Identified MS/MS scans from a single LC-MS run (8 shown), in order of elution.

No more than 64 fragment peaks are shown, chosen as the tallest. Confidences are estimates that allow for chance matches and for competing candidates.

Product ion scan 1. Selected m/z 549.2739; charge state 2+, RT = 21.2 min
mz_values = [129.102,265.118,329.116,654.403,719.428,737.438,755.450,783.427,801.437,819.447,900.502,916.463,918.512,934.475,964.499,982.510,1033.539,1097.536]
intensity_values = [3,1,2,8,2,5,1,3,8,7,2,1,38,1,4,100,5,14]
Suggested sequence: DPRKGSKM[Oxidation]Y
How sure: 0.90
Close rivals: none
Fragment annotation: y(2) at 329.116, y(8) at 982.510, b(8) at 916.463, y(2)-CH4SO at 265.118, y(8)-CH4SO at 918.512, y(8)-H2O at 964.499, precursor at 1097.536, PRKGSK internal at 654.403

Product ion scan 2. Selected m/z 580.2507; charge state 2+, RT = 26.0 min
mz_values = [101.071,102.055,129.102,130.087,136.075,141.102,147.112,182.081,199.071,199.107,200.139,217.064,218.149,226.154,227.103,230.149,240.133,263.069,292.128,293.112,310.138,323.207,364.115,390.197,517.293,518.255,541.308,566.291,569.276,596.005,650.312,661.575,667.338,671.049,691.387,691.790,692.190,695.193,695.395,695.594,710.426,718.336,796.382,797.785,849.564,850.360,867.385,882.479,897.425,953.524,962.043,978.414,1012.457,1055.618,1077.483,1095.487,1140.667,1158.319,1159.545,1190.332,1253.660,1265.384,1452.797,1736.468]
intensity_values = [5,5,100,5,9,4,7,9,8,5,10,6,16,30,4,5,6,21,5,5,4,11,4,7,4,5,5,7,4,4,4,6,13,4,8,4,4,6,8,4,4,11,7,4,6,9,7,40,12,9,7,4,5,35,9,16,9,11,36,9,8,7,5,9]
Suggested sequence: M[Oxidation]DTETKQQY
How sure: 0.99
Close rivals: none
Fragment annotation: y(1) at 182.081, y(2) at 310.138, y(4) at 566.291, y(5) at 667.338, y(6) at 796.382, y(7) at 897.425, y(8) at 1012.457, b(2) at 263.069, b(3) at 364.115, b(7) at 850.360, b(8) at 978.414, y(2)-H2O at 292.128, y(2)-NH3 at 293.112, y(5)-NH3 at 650.312, b(2)-CH4SO at 199.071, Q immonium at 101.071, E immonium at 102.055, Y immonium at 136.075

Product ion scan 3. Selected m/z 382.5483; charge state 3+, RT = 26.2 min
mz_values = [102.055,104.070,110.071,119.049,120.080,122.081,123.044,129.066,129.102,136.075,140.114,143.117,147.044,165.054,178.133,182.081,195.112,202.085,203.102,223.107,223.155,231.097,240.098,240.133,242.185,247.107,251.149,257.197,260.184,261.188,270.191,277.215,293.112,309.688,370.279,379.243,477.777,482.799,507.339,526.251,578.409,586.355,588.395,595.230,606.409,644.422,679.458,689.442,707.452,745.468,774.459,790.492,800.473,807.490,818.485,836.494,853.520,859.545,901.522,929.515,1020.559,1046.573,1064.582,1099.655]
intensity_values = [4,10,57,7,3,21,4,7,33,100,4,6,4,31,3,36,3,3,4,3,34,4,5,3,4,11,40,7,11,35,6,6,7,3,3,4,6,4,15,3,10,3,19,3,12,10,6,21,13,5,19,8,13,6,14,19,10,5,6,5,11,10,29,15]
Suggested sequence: HLKKVTEQY
How sure: 0.99
Close rivals: none
Fragment annotation: y(1) at 182.081, b(2) at 251.149, b(3) at 379.243, b(4) at 507.339, b(5) at 606.409, b(6) at 707.452, b(7) at 836.494, y(2)-NH3 at 293.112, b(5)-H2O at 588.395, b(6)-H2O at 689.442, b(7)-H2O at 818.485, a(2) at 223.155, a(5) at 578.409, a(6) at 679.458, TE-CO internal at 203.102, TE internal at 231.097, LK internal at 242.185, KK internal at 257.197, LKK internal at 370.279, E immonium at 102.055, H immonium at 110.071, Y immonium at 136.075

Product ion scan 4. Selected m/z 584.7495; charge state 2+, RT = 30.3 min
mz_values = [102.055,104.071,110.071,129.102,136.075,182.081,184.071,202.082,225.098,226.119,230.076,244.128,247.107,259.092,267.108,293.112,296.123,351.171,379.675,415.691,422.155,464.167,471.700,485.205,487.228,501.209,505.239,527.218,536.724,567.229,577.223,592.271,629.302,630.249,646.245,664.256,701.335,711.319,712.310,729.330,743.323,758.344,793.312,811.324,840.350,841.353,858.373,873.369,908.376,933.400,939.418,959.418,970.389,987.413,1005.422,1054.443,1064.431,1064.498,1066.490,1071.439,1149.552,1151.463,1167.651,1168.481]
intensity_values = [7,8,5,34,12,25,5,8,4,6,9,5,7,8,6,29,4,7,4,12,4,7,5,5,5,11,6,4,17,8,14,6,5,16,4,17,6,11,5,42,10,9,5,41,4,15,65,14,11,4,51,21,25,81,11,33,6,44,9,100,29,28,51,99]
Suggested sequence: NDKFSHEEY
How sure: 0.99
Close rivals: none
Fragment annotation: y(1) at 182.081, y(4) at 577.223, y(5) at 664.256, y(6) at 811.324, y(7) at 939.418, y(8) at 1054.443, b(2) at 230.076, b(4) at 505.239, b(5) at 592.271, b(6) at 729.330, b(7) at 858.373, b(8) at 987.413, y(2)-H2O at 293.112, y(3)-H2O at 422.155, y(5)-H2O at 646.245, y(6)-H2O at 793.312, b(4)-H2O at 487.228, b(6)-H2O at 711.319, b(6)-NH3 at 712.310, b(7)-NH3 at 841.353, b(8)-NH3 at 970.389, b(8)-H2O++ at 485.205, a(2) at 202.082, a(6) at 701.335, a(8) at 959.418, precursor at 1168.481, SH internal at 225.098, DK internal at 244.128, EE internal at 259.092, HE internal at 267.108, FSHE internal at 501.209, E immonium at 102.055, H immonium at 110.071, Y immonium at 136.075

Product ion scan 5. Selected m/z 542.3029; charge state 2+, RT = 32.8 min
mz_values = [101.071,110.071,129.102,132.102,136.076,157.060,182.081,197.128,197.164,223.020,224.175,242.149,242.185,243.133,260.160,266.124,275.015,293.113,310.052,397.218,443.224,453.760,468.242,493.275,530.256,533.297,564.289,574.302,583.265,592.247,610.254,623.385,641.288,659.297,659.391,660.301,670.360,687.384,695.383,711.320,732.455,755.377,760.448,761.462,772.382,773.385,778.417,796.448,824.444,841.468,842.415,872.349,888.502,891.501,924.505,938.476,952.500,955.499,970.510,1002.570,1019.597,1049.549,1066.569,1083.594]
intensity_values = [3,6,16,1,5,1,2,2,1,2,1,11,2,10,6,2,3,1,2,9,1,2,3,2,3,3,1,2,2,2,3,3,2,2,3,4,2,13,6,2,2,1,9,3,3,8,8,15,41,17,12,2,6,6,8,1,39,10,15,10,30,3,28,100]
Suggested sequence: KLM[Oxidation]GQIHQL
How sure: 0.99
Close rivals: none
Fragment annotation: y(1) at 132.102, y(2) at 260.160, y(3) at 397.218, y(6) at 695.383, y(7) at 842.415, y(8) at 955.499, b(2) at 242.185, b(5) at 574.302, b(6) at 687.384, b(7) at 824.444, b(8) at 952.500, y(2)-H2O at 242.149, y(2)-NH3 at 243.133, y(4)-NH3 at 493.275, y(7)-CH4SO at 778.417, y(8)-CH4SO at 891.501, y(8)-NH3 at 938.476, b(2)-H2O at 224.175, b(6)-CH4SO at 623.385, b(6)-NH3 at 670.360, b(7)-CH4SO at 760.448, b(8)-CH4SO at 888.502, b(8)-NH3++ at 468.242, a(6) at 659.391, a(7) at 796.448, a(8) at 924.505, precursor-H2O++ at 533.297, precursor at 1083.594, Q immonium at 101.071, H immonium at 110.071

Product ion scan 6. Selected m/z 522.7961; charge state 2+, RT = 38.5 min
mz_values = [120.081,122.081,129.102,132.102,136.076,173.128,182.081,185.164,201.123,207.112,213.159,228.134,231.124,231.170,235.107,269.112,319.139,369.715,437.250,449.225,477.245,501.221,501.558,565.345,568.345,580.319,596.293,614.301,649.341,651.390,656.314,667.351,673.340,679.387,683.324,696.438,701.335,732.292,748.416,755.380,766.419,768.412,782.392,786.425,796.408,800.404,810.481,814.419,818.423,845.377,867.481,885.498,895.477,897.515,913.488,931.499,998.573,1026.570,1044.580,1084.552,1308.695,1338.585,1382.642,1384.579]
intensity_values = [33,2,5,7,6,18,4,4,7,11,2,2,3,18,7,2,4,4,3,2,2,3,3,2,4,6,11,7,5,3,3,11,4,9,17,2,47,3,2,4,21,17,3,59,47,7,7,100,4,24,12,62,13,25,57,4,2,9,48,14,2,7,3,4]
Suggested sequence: FSNKHSLVL
How sure: 0.99
Close rivals: none
Fragment annotation: y(1) at 132.102, y(2) at 231.170, y(5) at 568.345, y(6) at 696.438, y(7) at 810.481, y(8) at 897.515, b(2) at 235.107, b(4) at 477.245, b(5) at 614.301, b(6) at 701.335, b(7) at 814.419, b(8) at 913.488, y(2)-H2O at 213.159, b(5)-H2O at 596.293, b(6)-H2O at 683.324, b(7)-H2O at 796.408, b(8)-H2O at 895.477, a(2) at 207.112, a(6) at 673.340, a(7) at 786.425, a(8) at 885.498, precursor at 1044.580, SL-CO internal at 173.128, SL internal at 201.123, HSLV internal at 437.250, F immonium at 120.081

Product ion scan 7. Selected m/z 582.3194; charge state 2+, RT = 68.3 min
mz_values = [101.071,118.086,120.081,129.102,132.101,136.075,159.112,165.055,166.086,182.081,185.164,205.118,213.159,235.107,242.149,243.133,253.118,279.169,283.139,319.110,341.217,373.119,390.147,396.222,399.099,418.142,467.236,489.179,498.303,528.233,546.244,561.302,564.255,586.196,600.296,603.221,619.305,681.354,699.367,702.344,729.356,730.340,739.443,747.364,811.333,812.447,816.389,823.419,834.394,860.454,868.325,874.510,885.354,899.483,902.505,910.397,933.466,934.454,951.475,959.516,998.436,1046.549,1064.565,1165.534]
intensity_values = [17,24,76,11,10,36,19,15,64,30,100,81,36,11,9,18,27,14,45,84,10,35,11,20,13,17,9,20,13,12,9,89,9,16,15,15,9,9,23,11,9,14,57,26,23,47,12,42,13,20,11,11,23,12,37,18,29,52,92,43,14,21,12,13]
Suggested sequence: VLQDKDLFSV
How sure: 0.99
Close rivals: none
Fragment annotation: y(1) at 118.086, y(2) at 205.118, y(7) at 823.419, y(8) at 951.475, y(9) at 1064.565, b(2) at 213.159, b(3) at 341.217, b(6) at 699.367, b(7) at 812.447, b(8) at 959.516, b(9) at 1046.549, y(8)-H2O at 933.466, y(8)-NH3 at 934.454, y(8)-H2O++ at 467.236, b(6)-H2O at 681.354, a(2) at 185.164, FS internal at 235.107, LQ internal at 242.149, Q immonium at 101.071, F immonium at 120.081

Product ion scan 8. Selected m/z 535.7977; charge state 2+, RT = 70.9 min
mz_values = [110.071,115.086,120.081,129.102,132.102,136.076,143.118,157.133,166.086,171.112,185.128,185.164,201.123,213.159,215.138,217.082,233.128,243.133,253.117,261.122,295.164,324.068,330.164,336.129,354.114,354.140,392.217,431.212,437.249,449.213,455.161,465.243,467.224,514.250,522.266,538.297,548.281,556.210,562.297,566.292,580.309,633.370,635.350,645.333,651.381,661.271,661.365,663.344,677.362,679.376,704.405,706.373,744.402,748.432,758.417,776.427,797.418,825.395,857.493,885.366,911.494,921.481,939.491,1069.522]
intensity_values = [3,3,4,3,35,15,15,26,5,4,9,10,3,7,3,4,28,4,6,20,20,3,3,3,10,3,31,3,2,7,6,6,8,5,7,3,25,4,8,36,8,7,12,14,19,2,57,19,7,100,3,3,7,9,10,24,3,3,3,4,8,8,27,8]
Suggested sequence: VLDHTIPYL
How sure: 0.99
Close rivals: none
Fragment annotation: y(1) at 132.102, y(2) at 295.164, y(3) at 392.217, b(2) at 213.159, b(4) at 465.243, b(4)++ at 233.128, b(5) at 566.292, b(6) at 679.376, b(7) at 776.427, b(8) at 939.491, b(5)-H2O at 548.281, b(6)-H2O at 661.365, b(7)-H2O at 758.417, b(8)-H2O at 921.481, a(2) at 185.164, a(4) at 437.249, a(5) at 538.297, a(6) at 651.381, a(7) at 748.432, a(8) at 911.494, TI internal at 215.138, PY internal at 261.122, DHT-H2O internal at 336.129, DHT internal at 354.140, LDHT internal at 467.224, H immonium at 110.071, Y immonium at 136.076

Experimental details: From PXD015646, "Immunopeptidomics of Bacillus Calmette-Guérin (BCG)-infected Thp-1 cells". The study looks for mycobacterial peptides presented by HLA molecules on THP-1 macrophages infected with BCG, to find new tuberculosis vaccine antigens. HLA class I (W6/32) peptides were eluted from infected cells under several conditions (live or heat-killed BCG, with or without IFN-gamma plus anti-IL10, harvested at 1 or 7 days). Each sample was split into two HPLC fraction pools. Sample details: organism: Homo sapiens infected with Mycobacterium bovis BCG; strain: THP-1; material: macrophage-like cells (PMA-differentiated); treatment: infection with BCG-GFP; extract: HLA class I-bound peptides (W6/32 immunoprecipitation); fraction: pooled odd HPLC fractions. Digestion: none; peptides measured without protease treatment. Measurements were performed with Orbitrap Fusion Lumos as the instrument.